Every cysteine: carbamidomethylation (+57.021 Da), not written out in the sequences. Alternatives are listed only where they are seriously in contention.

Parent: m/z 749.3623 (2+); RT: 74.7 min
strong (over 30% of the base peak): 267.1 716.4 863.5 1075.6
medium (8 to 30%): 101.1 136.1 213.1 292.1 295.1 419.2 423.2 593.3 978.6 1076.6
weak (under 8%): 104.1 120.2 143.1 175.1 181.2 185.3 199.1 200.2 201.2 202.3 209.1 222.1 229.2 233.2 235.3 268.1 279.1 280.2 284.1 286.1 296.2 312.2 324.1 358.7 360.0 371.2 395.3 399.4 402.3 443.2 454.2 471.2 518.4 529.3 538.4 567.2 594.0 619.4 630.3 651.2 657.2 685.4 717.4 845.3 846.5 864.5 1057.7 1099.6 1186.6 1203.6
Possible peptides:
- MYQPDFPTVPFR, confident, 99%
PTMs: none
Error: -1.5 ppm
Share of listed intensity explained: 73%
Bond coverage: 9 of 11
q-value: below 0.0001
Precursor neutral mass: 1496.710 Da
Order not fixed by the main ion series: M1-Y2, P10-F11
Matched peaks:
120.2	imm. F
136.1	imm. Y
175.1	y1
267.1	a2
295.1	b2
358.7	y6++
395.3	a3
402.3	y3-NH3
419.2	y3
423.2	b3
518.4	y4
538.4	y9++
593.3	y10-H2O++
619.4	y5
716.4	y6
717.4	y6 isotope
846.5	y7-NH3
863.5	y7
864.5	y7 isotope
978.6	y8
1057.7	y9-H2O
1075.6	y9
1076.6	y9 isotope
1186.6	y10-NH3
1203.6	y10

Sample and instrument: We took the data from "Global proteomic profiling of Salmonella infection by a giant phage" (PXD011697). Conditions of this sample: organism: Salmonella enterica serovar Typhimurium; material: cells; medium: M9CA medium with glucose. Digestion was done with trypsin. Instrument | Orbitrap Fusion Lumos. Fragment masses are of low resolution, good to about 0.5 m/z.